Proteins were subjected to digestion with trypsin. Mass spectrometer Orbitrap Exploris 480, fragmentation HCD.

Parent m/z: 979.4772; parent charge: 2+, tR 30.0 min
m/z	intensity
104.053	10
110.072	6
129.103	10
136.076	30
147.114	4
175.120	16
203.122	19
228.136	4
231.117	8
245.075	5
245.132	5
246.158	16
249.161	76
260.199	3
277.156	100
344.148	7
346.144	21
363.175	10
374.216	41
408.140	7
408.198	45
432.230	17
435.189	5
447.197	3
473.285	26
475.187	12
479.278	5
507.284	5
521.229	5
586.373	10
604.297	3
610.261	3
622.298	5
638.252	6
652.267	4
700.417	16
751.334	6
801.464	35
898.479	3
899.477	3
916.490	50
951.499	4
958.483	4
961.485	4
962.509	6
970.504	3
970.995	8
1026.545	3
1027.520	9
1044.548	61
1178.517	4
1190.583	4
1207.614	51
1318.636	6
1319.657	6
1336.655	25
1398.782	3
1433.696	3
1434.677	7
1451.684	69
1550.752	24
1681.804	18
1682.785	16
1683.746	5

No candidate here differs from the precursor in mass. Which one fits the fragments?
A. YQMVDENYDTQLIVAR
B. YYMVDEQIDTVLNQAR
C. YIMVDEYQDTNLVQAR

C (YIMVDEYQDTNLVQAR).

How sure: very high
Annotation: 104.053 is M immonium | 136.076 is Y immonium | 175.120 is y_1 | 203.122 is internal MV-28 | 228.136 is internal NL | 231.117 is internal MV | 245.132 is internal IM | 246.158 is y_2 | 249.161 is a_2 | 277.156 is b_2 | 344.148 is internal VDE | 346.144 is internal MVD | 374.216 is y_3 | 408.140 is internal DEY | 408.198 is b_3 | 473.285 is y_4 | 475.187 is internal MVDE | 586.373 is y_5 | 622.298 is b_5 | 700.417 is y_6 | 751.334 is b_6 | 801.464 is y_7 | 898.479 is y_8-18 | 899.477 is y_8-18 M+1 | 916.490 is y_8 | 1026.545 is y_9-18 | 1027.520 is y_9-17 | 1044.548 is y_9 | 1190.583 is y_10-17 | 1207.614 is y_10 | 1318.636 is y_11-18 | 1336.655 is y_11 | 1451.684 is y_12 | 1550.752 is y_13 | 1681.804 is y_14